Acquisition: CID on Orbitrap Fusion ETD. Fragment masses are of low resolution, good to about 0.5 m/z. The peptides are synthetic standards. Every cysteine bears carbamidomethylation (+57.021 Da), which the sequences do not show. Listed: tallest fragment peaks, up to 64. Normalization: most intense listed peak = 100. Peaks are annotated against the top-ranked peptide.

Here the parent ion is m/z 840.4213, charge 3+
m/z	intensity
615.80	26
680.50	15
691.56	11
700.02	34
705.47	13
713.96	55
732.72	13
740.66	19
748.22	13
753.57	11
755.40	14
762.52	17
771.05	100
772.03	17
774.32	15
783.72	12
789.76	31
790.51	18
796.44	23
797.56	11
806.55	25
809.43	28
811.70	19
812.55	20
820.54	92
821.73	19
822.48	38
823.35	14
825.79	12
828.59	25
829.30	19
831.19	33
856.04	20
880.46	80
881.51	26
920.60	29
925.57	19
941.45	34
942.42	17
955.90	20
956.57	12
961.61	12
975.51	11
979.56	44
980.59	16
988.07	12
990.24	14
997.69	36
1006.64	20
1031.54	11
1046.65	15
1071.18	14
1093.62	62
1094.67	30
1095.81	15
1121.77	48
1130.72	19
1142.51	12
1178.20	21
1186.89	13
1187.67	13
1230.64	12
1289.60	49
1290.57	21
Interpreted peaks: 809.43 y7, 880.46 y8, 979.56 y9, 1093.62 y10, 1230.64 y11, 615.80 y11^2, 789.76 y14^2, 925.57 y16^2, 990.24 y17^2, 1046.65 y18^2, 941.45 b8, 1142.51 b10, 1289.60 b11, 713.96 b12^2, 771.05 b13^2, 820.54 b14^2, 856.04 b15^2, 920.60 b16^2, 955.90 b17^2, 1006.64 b18^2, 1130.72 b20^2, 997.69 b18-H2O^2, 1071.18 b19-H2O^2, 1121.77 b20-H2O^2, 680.50 y6 or y12-H2O^2, 881.51 y8 isotope, 942.42 b8 isotope, 980.59 y9 isotope, 1094.67 y10 isotope, 1290.57 b11 isotope
Matches:
#1 GLEQIERDNSFHNVAEATFTLK	high, 99%
Elemental formula: C110H171N31O37 | Calculated mass: 2518.2452 Da | Error: -1.2 ppm